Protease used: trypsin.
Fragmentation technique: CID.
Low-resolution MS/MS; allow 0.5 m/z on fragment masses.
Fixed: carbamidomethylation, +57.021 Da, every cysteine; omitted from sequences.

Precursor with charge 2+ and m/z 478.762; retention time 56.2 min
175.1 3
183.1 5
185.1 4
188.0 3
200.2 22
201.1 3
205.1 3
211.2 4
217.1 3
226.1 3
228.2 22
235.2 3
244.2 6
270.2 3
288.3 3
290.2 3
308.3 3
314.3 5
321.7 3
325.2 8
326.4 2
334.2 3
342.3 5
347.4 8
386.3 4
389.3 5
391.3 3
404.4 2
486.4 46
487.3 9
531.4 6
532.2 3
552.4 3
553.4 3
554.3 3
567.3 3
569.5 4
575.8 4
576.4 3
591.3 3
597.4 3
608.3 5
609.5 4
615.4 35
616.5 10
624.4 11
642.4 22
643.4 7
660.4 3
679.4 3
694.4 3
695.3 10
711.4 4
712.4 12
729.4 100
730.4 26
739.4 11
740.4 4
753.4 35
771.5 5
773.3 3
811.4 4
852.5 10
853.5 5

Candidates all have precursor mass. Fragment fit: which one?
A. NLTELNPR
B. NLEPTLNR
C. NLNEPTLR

Result: C, NLNEPTLR. Count the b and y ions that match: 5 for A, 3 for B and 9 for C.

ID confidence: 99%
Peak annotations: 175.1 y1+; 200.2 a2+; 211.2 b2-NH3+; 228.2 b2+; 288.3 y2+; 314.3 a3+; 325.2 b3-NH3+; 342.3 b3+; 389.3 y3+; 486.4 y4+; 487.3 y4+ isotope; 597.4 y5-H2O+; 615.4 y5+; 616.5 y5+ isotope; 711.4 y6-H2O+; 712.4 y6-NH3+; 729.4 y6+; 730.4 y6+ isotope